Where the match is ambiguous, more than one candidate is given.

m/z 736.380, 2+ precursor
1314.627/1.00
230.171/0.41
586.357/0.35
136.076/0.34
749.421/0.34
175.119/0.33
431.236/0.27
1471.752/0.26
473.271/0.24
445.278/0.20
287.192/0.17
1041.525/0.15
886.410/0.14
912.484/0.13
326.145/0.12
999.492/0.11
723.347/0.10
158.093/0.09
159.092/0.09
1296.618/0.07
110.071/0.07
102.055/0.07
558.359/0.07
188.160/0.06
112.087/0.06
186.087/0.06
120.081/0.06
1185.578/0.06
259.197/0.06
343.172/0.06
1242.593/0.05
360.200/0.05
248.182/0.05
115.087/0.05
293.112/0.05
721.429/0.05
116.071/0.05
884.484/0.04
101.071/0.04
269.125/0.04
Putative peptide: [TMT6plex]-GWLYYEAGQR
Chance of being right: 0.99
Molecular formula: C66[13C]4H99N16[15N]O18; Monoisotopic mass: 1470.7459 Da; Bond coverage: 8 of 9; Species: Mus musculus
Ions assigned: 101.07 [imm. Q], 102.06 [imm. E], 112.09 [imm. R-17], 136.08 [imm. Y], 158.09 [y1-17], 159.09 [imm. W], 175.12 [y1], 186.09 [internal GQ], 230.17 [tag ion], 259.20 [a1], 287.19 [b1], 293.11 [internal YE], 343.17 [y3-17], 360.20 [y3], 431.24 [y4], 445.28 [a2], 473.27 [b2], 558.36 [a3], 586.36 [b3], 721.43 [a4], 723.35 [y6], 749.42 [b4], 884.48 [a5], 886.41 [y7], 912.48 [b5], 999.49 [y8], 1041.53 [b6], 1185.58 [y9], 1471.75 [precursor]

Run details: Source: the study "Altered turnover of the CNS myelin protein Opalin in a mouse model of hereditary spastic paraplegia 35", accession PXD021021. Source organism: Mus musculus. The sample: material: brain myelin; mixed conditions: wild type and FA2H knockout at 6, 13 and 17 months. Cleavage enzyme: trypsin. Spectrometer: LTQ Orbitrap Velos. Multiply charged fragments may be listed at their singly charged m/z, since the data were charge-deconvoluted.